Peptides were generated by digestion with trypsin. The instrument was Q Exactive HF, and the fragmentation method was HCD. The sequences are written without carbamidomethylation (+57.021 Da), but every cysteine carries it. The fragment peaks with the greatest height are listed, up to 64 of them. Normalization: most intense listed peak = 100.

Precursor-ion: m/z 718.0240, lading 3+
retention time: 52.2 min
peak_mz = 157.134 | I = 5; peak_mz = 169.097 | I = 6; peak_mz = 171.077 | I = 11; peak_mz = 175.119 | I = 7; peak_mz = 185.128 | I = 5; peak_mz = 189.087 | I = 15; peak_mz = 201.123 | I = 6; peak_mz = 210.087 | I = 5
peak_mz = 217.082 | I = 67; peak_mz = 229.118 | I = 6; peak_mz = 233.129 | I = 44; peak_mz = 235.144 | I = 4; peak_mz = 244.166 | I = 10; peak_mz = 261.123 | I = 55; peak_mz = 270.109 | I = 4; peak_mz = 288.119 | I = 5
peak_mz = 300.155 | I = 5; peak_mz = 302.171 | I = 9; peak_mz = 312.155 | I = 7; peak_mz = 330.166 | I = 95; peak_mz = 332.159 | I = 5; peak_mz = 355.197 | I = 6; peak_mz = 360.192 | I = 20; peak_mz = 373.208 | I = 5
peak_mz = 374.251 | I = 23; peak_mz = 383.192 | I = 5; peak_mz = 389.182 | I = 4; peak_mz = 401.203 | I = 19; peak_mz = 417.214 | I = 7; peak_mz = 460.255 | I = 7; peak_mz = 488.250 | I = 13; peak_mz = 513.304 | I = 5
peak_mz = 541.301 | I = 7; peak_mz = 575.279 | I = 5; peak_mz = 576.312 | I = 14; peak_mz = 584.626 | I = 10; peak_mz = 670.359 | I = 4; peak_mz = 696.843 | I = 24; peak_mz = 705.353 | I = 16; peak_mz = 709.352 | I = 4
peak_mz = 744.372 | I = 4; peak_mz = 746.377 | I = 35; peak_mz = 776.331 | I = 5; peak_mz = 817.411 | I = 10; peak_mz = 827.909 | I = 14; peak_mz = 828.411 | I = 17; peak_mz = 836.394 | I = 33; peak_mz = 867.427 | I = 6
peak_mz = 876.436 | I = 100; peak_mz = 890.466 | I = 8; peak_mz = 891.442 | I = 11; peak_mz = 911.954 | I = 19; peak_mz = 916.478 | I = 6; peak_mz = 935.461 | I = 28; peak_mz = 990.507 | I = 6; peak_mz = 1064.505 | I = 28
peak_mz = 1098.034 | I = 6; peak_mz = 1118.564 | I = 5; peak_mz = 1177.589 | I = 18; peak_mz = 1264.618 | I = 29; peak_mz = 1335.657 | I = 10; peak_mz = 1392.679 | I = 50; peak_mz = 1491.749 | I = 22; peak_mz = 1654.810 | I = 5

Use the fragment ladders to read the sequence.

Precursor at m/z 718.0240 and 3+, hence neutral mass 2151.050 Da.

y ions: C-terminus first, starting mass water plus a proton (19.018):
y? 374.251: +355.233 = a gap of unknown composition
y? 576.312: +202.061 = a gap, perhaps A + M, or D + S
y? 705.353: +129.041 = E
y? 836.394: +131.041 = M
y? 935.461: +99.067 = V
y? 1064.505: +129.044 = E
y? 1177.589: +113.084 = L/I
y? 1264.618: +87.029 = S
y? 1335.657: +71.039 = A
y? 1392.679: +57.022 = G
y? 1491.749: +99.070 = V
y? 1654.810: +163.061 = Y
MH+ exceeds the last y ion by 497.25, corresponding to a gap of unknown composition

Reading from the N-terminal end, the b series starts at a proton (1.007):
b2 217.082: +216.075 = a gap, perhaps D + T, or E + S
b3 330.166: +113.084 = L/I
b4 401.203: +71.037 = A
b? 817.411: +416.208 = a gap of unknown composition

Between the cleavages of b 401.203 and y 1654.810, by the precursor mass: 97.05 = P

Combined: [gap 216.075]LAPYVGASLEVME[gap 202.061][gap 355.233]. These steps give only the mass of each gap. Read L as L or I.

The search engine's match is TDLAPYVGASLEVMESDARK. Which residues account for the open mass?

216.075 = TD (calculated 216.075)
202.061 = SD (calculated 202.059)
355.233 = ARK (calculated 355.233)
Its calculated mass is 2151.052 Da, and the precursor gives 2151.050.

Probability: 99%
Peak annotations:
- y3 +ARK, 374.251
- y5 +SD, 576.312
- y6 +E, 705.353
- y7 +M, 836.394
- y8 +V, 935.461
- y9 +E, 1064.505
- y10 +L, 1177.589
- y11 +S, 1264.618
- y12 +A, 1335.657
- y13 +G, 1392.679
- y13^2+, 696.843
- y14 +V, 1491.749
- y14^2+, 746.377
- y15 +Y, 1654.810
- y15^2+, 827.909
- y16^2+ +P, 876.436
- y17^2+ +A, 911.954
- b2 +TD, 217.082
- b3 +L, 330.166
- b4 +A, 401.203
- b8, 817.411
- y16-H2O^2+, 867.427
- b3-H2O, 312.155
- b4-H2O, 383.192
- a2, 189.087
- a3, 302.171
- a4, 373.208
- int(LA-CO), 157.134
- int(AP), 169.097
- int(LA), 185.128
- int(SL), 201.123
- int(DL), 229.118
- int(PY-CO), 233.129
- int(PY), 261.123
- int(DLA), 300.155
- int(APY), 332.159
- int(PYV), 360.192
- int(PYVG), 417.214
- int(PYVGA), 488.250
- int(PYVGAS), 575.279
- y15^2+ isotope, 828.411